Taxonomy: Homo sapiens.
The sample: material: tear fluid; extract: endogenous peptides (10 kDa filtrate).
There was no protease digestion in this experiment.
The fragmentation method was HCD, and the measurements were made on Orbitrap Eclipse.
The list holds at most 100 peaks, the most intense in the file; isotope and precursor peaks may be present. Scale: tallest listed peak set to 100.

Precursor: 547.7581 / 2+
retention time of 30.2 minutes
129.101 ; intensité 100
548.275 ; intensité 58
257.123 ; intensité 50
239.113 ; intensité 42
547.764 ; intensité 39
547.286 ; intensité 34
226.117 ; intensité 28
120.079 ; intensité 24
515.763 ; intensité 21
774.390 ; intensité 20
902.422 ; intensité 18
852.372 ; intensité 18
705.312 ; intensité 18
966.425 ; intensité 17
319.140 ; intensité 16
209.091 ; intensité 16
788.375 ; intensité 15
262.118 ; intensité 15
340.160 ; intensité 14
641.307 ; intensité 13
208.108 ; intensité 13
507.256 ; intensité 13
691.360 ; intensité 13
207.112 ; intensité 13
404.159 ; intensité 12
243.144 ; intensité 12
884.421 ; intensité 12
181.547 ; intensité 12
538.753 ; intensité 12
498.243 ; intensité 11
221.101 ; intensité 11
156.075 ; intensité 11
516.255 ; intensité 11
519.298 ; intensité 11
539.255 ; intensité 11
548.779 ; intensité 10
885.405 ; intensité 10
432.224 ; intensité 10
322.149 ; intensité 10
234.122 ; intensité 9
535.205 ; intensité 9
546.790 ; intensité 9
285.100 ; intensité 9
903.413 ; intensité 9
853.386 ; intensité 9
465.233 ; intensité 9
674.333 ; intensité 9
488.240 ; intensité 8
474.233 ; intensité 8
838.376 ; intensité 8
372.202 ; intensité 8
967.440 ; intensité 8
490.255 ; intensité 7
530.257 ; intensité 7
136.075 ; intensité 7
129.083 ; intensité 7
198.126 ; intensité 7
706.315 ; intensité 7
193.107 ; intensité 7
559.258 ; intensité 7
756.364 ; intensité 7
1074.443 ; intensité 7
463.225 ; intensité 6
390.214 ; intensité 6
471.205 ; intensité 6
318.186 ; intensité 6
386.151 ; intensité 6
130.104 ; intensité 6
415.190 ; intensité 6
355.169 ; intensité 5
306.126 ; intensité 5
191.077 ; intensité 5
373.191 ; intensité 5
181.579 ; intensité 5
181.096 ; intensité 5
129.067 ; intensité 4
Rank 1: KNFGLMM[Oxidation]HT
Probability: 0.99
Elemental formula: C47H75N13O13S2
Calculated monoisotopic mass: 1093.5049 Da
Source protein: Mammaglobin-B (SCGB2A1, O75556)
Location: 75-83
Protein's organism: Homo sapiens
Measured neutral mass: 1093.502 Da
Annotated peaks: 257.123: y2 | 239.113: y2-H2O | 547.764: p^2+ | 226.117: b2-NH3 | 120.079: F immonium | 515.763: p-CH4SO^2+ | 902.422: y8-CH4SO | 852.372: y7 | 705.312: y6 | 966.425: y8 | 319.140: internal NFG | 788.375: y7-CH4SO | 340.160: y3-CH4SO | 641.307: y6-CH4SO | 691.360: b6 | 404.159: y3 | 243.144: b2 | 538.753: p-H2O^2+ | 539.255: p-H2O^2+ M+1 | 432.224: internal NFGL | 535.205: y4 | 674.333: b6-NH3 | 488.240: b8^2+ | 372.202: b3-H2O | 706.315: y6 M+1 | 390.214: b3 | 471.205: y4-CH4SO | 386.151: y3-H2O | 373.191: b3-NH3